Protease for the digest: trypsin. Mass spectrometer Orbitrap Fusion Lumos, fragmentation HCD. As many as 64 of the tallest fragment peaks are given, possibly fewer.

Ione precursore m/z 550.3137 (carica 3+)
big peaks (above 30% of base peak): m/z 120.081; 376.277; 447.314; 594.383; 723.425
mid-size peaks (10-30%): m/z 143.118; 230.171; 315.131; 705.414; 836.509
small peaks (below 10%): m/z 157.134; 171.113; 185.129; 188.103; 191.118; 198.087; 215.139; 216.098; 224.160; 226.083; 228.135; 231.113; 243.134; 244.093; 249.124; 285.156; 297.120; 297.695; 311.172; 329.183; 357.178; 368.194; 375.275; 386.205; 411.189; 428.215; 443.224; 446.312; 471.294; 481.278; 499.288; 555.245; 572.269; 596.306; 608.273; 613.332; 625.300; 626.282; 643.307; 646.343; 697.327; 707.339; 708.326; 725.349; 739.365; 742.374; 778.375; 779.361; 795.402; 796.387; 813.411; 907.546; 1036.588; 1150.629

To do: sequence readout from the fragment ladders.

Precursor (3+) at m/z 550.3137: neutral mass 1647.919 Da.

y ladder as read from the C-terminus, with water plus a proton (19.018) as the base:
y1 376.277: +357.259 = K(+229.16)
y2 447.314: +71.037 = A
y3 594.383: +147.069 = F
y4 723.425: +129.042 = E
y5 836.509: +113.084 = L/I
y6 907.546: +71.037 = A
y7 1036.588: +129.042 = E
y8 1150.629: +114.041 = N
Subtract the last y ion from the whole peptide (MH+): 498.30 = a stretch that the mass alone does not identify

b series, N-terminal end first, starting from the mass of a proton (1.007):
b2 171.113: +170.106 = tentatively A + V, or G + L/I, order unknown
b3 285.156: +114.043 = N
b4 386.205: +101.049 = T
b5 499.288: +113.083 = L/I
b6 613.332: +114.044 = N
b7 742.374: +129.042 = E
b8 813.411: +71.037 = A

Combined: [170.106 Da]NTLNEALEFAK[+229.1629]. These steps give only the mass of each gap. Any L could be I.

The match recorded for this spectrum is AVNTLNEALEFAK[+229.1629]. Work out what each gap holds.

- AV: calculated 170.106, observed 170.106
Peptide mass: 1647.903 Da (calculated).

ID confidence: high
Matched peaks: {"y1": 376.277, "y2": 447.314, "y2++": 224.160, "y3": 594.383, "y3++": 297.695, "y4": 723.425, "y5": 836.509, "y6": 907.546, "y7": 1036.588, "y8": 1150.629, "b2": 171.113, "b3": 285.156, "b4": 386.205, "b5": 499.288, "b6": 613.332, "b7": 742.374, "b8": 813.411, "y4-H2O": 705.414, "b4-H2O": 368.194, "b5-H2O": 481.278, "b6-NH3": 596.306, "b7-NH3": 725.349, "b8-H2O": 795.402, "b8-NH3": 796.387, "a2": 143.118, "a5": 471.294, "int. AL-CO": 157.134, "int. AL": 185.129, "int. NT-CO": 188.103, "int. NT-H2O": 198.087, "int. TL": 215.139, "int. NT": 216.098, "int. NE-H2O": 226.083, "int. LN": 228.135, "int. LE": 243.134, "int. NE": 244.093, "int. NEA-H2O": 297.120, "int. NTL-H2O": 311.172, "int. NEA": 315.131, "int. NTL": 329.183, "int. LNE": 357.178, "int. LNEA": 428.215, "int. NTLN": 443.224, "F immonium": 120.081, "cleaved tag": 230.171}